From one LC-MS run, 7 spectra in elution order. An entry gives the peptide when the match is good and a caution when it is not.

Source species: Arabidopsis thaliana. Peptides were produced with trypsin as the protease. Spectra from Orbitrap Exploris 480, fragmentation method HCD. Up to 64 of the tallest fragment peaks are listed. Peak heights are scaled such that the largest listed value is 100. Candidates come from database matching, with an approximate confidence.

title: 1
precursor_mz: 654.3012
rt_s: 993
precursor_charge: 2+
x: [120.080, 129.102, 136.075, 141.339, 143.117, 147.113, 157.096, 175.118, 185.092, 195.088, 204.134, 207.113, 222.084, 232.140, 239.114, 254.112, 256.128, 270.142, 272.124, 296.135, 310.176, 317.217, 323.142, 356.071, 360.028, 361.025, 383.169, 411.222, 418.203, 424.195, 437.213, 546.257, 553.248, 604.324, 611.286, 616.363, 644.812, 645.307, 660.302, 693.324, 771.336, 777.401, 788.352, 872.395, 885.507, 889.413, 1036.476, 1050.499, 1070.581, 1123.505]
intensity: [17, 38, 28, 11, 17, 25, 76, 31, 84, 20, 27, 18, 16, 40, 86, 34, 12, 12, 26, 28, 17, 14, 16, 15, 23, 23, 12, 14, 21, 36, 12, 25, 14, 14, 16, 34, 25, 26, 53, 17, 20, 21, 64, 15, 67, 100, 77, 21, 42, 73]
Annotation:
| m/z | ion |
|---|---|
| 175.118 | y1+ +R |
| 232.140 | y2+ +G |
| 418.203 | y4+ +GE |
| 546.257 | y5+ +Q |
| 660.302 | y6+ +N |
| 788.352 | y7+ +Q |
| 889.413 | y8+ +T |
| 1036.476 | y9+ +F |
| 1123.505 | y10+ +S |
| 185.092 | b2+ +SP |
| 272.124 | b3+ +S |
| 771.336 | y7-NH3+ |
| 553.248 | y10-H2O++ |
| 254.112 | b3-H2O+ |
| 872.395 | b8-H2O+ |
| 157.096 | a2+ |
| 120.080 | imm. F |
Shortlist: {"SPSFTQNQGEGR": "near certain, 99%"}
Bonds covered: 9 of 11

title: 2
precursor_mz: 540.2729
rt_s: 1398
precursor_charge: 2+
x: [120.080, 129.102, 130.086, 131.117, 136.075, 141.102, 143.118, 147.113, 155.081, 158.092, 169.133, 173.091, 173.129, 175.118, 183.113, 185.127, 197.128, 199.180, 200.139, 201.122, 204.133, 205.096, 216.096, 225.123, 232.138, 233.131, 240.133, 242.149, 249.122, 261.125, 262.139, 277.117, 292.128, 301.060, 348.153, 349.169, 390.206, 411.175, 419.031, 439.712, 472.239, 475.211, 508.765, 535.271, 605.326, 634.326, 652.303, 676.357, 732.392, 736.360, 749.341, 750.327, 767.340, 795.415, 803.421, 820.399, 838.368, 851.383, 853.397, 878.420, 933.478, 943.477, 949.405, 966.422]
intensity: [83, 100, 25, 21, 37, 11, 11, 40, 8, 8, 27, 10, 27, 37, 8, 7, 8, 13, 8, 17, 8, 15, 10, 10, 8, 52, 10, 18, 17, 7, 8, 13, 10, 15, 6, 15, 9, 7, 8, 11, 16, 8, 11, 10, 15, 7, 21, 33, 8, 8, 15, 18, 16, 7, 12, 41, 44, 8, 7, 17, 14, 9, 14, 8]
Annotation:
| m/z | ion |
|---|---|
| 147.113 | y1+ +K |
| 204.133 | y2+ +G |
| 732.392 | y7+ |
| 803.421 | y8+ +A |
| 277.117 | b2+ +FE |
| 348.153 | b3+ +A |
| 129.102 | y1-H2O+ |
| 130.086 | y1-NH3+ |
| 249.122 | a2+ |
| 120.080 | imm. F |
Shortlist: {"FEALQSEAGK": "very likely, 90%"}
Bonds covered: 4 of 9

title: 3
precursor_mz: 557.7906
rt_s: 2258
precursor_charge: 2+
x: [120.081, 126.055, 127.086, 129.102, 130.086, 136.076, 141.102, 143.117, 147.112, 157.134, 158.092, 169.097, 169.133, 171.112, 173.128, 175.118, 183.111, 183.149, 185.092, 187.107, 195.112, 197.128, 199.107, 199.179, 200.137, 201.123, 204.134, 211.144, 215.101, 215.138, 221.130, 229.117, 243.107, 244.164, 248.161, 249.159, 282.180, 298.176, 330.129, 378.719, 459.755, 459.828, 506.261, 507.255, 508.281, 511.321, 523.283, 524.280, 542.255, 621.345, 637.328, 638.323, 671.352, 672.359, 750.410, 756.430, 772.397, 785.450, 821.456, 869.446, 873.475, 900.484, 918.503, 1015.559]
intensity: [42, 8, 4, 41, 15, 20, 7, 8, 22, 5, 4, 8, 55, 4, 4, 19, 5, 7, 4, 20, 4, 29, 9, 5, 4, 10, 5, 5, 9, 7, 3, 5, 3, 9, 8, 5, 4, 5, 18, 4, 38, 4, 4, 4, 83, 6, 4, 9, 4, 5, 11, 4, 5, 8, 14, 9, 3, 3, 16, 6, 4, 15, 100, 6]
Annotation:
| m/z | ion |
|---|---|
| 175.118 | y1+ +R |
| 672.359 | y6+ |
| 785.450 | y7+ +L |
| 900.484 | y8+ +D |
| 215.101 | b2+ +DV |
| 330.129 | b3+ +D |
| 158.092 | y1-NH3+ |
| 542.255 | y5-NH3+ |
| 187.107 | a2+ |
Shortlist: {"DVDLLPASER": "very likely, 90%"}
Bonds covered: 4 of 9

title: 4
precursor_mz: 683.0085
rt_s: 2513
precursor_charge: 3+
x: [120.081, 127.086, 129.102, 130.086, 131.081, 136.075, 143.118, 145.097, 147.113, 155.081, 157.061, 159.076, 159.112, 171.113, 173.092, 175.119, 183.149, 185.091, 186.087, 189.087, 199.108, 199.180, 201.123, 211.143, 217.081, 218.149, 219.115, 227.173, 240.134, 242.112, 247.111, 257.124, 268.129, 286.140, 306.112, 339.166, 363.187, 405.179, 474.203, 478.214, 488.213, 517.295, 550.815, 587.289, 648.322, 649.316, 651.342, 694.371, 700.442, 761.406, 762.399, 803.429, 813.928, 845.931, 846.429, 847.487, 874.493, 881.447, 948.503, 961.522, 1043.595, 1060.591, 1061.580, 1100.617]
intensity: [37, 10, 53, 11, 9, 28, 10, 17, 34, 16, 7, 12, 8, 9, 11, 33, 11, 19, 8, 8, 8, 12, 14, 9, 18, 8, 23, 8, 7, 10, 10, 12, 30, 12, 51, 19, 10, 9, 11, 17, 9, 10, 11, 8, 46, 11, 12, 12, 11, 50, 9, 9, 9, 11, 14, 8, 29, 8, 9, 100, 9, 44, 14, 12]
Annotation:
| m/z | ion |
|---|---|
| 175.119 | y1+ +R |
| 700.442 | y6+ |
| 847.487 | y7+ +M[Oxidation] |
| 1043.595 | y9+ +PV |
| 1100.617 | y10+ +G |
| 550.815 | y10++ |
| 694.371 | y13++ +ASE |
| 845.931 | y16++ +SSE |
| 881.447 | y17++ +A |
| 185.091 | b2+ +[Acetyl]-AA |
| 286.140 | b3+ +T |
| 813.928 | y16-CH4SO++ |
| 268.129 | b3-H2O+ |
| 339.166 | b4-H2O+ |
| 846.429 | y16++ isotope |
Shortlist: {"[Acetyl]-AATASSEASEGPVM[Oxidation]GLINKR": "very likely, 90%"}
Bonds covered: 9 of 19
Probable second peptide in the scan: SAM[Oxidation]VSIIGLDSEK, charge 2, m/z 683.35; its peaks: y1+ 147.113, b2+ 159.076, b3+ 306.112, y3+ 363.187, b4+ 405.179, y4+ 478.214, y6+ 648.322, y7+ 761.406, y8+ 874.493, y9+ 961.522, y10+ 1060.591

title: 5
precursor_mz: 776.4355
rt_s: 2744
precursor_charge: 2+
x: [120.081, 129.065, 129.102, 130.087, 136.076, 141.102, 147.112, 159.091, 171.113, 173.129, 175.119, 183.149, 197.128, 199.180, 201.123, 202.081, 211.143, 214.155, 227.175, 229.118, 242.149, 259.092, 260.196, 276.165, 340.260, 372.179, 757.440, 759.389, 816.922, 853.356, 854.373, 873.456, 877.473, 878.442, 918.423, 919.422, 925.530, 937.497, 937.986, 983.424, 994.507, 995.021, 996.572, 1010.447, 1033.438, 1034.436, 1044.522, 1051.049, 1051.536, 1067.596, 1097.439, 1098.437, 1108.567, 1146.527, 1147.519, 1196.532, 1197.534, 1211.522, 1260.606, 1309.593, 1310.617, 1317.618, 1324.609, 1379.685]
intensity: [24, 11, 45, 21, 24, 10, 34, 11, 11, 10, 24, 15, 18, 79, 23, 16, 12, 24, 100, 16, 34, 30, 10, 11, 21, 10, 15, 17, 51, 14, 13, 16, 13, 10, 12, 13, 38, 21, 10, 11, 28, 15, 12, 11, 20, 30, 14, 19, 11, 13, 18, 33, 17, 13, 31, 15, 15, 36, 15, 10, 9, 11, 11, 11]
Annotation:
| m/z | ion |
|---|---|
| 147.112 | y1+ +K |
| 757.440 | y7+ |
| 925.530 | y9+ +PA |
| 996.572 | y10+ +A |
| 1067.596 | y11+ +A |
| 259.092 | b2+ +EE |
| 372.179 | b3+ +I |
| 129.102 | y1-H2O+ |
| 130.087 | y1-NH3+ |
Shortlist: {"EEILAAPAPIVAETK": "very likely, 90%"}
Bonds covered: 7 of 14

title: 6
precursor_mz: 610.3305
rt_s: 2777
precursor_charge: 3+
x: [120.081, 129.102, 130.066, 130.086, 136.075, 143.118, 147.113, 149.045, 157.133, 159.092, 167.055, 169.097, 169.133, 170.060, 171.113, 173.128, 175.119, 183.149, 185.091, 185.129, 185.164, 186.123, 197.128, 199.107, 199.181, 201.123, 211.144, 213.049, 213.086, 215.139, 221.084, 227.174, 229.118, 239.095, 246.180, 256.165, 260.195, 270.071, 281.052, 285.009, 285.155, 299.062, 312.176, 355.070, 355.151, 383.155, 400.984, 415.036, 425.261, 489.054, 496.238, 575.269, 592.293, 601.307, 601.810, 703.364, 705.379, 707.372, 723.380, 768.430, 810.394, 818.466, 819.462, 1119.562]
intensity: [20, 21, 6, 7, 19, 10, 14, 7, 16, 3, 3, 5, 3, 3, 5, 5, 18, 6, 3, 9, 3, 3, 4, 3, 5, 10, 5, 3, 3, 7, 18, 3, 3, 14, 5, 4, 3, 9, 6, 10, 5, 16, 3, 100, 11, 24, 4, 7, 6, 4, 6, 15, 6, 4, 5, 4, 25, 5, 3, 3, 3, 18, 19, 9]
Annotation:
| m/z | ion |
|---|---|
| 175.119 | y1+ +R |
| 1119.562 | y10+ |
| 185.129 | b2+ +AI |
| 256.165 | b3+ +A |
| 601.307 | y11-NH3++ |
| 157.133 | a2+ |
| 601.810 | y11-NH3++ isotope |
Shortlist: {"AIAAVNAVTGEVDKLSDR": "toss-up, 60%"}

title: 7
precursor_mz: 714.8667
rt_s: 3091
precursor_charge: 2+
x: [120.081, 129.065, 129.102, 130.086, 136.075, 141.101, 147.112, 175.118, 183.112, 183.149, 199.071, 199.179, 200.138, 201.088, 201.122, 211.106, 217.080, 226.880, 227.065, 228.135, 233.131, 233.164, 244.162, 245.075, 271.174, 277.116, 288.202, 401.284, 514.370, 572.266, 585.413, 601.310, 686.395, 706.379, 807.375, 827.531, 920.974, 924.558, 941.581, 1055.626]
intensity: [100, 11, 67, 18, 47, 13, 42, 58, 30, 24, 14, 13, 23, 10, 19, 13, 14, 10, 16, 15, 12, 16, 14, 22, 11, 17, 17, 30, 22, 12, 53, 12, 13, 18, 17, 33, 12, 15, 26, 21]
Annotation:
| m/z | ion |
|---|---|
| 175.118 | y1+ +R |
| 288.202 | y2+ +L |
| 401.284 | y3+ +L |
| 514.370 | y4+ +L |
| 585.413 | y5+ +A |
| 827.531 | y7+ +LE |
| 941.581 | y8+ +N |
| 1055.626 | y9+ +N |
| 245.075 | b2+ +ED |
| 271.174 | y2-NH3+ |
| 924.558 | y8-NH3+ |
| 227.065 | b2-H2O+ |
| 217.080 | a2+ |
Shortlist: {"EDENNLEALLLR": "near certain, 99%"}
Bonds covered: 9 of 11